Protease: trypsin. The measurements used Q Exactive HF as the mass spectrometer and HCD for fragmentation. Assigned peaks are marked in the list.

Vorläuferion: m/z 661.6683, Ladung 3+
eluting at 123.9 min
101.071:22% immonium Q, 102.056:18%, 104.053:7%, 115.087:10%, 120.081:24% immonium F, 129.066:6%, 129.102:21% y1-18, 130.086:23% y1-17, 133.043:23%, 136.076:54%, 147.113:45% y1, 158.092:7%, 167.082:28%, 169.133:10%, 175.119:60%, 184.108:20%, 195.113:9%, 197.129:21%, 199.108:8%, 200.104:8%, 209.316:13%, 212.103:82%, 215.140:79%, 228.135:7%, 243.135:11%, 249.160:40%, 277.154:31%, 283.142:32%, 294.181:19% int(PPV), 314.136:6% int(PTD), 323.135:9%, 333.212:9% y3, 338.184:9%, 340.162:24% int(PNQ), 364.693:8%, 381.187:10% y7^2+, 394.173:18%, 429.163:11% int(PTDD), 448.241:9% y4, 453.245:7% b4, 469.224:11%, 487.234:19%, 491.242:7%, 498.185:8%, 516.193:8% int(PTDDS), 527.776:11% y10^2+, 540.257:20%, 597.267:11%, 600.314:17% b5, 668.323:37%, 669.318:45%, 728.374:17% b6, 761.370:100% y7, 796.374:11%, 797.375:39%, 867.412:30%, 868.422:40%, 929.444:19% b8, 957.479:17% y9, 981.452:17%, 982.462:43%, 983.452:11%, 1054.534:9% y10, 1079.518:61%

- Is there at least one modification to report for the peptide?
  No, there is none to report.

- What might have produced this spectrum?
  IPNQFQSNPPVPTDDSVK
Confidence: high, 99%
Other contenders: -
Probably mixed in: LEPNAQAQMYR, charge 2, m/z 660.83; its peaks: 175.119 -> y1 | 243.135 -> b2 | 338.184 -> y2 | 469.224 -> y3 | 668.323 -> y5 | 796.374 -> y6 | 867.412 -> y7 | 981.452 -> y8